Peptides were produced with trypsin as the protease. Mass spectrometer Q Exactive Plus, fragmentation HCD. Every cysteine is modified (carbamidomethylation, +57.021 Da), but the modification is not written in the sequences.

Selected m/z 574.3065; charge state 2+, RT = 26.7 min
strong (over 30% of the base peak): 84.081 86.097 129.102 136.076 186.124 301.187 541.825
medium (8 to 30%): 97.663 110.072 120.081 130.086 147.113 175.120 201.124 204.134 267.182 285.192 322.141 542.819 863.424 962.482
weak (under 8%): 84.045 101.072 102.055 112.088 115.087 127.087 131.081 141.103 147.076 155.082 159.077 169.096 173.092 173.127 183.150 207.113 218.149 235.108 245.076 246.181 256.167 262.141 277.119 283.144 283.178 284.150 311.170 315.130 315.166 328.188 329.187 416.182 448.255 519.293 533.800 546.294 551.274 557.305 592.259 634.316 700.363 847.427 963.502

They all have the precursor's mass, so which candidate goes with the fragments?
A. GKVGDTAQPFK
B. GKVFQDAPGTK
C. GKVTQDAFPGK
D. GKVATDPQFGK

Candidate C. The counts of b and y ions that match are 7 for A, 5 for B, 12 for C and 6 for D.

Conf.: 0.99
Explained peaks: y1-H2O = 129.102, y3 = 301.187, b2 = 186.124, immonium K-NH3 = 84.081, y1 = 147.113, y8 = 863.424, y2 = 204.134, y1-NH3 = 130.086, immonium F = 120.081, b3 = 285.192, b3-H2O = 267.182, immonium Q = 101.072, y4 = 448.255, y3-H2O = 283.178, y6 = 634.316, immonium Q-NH3 = 84.045, b2-NH3 = 169.096, b8 = 847.427, b7 = 700.363, y5 = 519.293, QDA internal = 315.130, b6++ = 315.166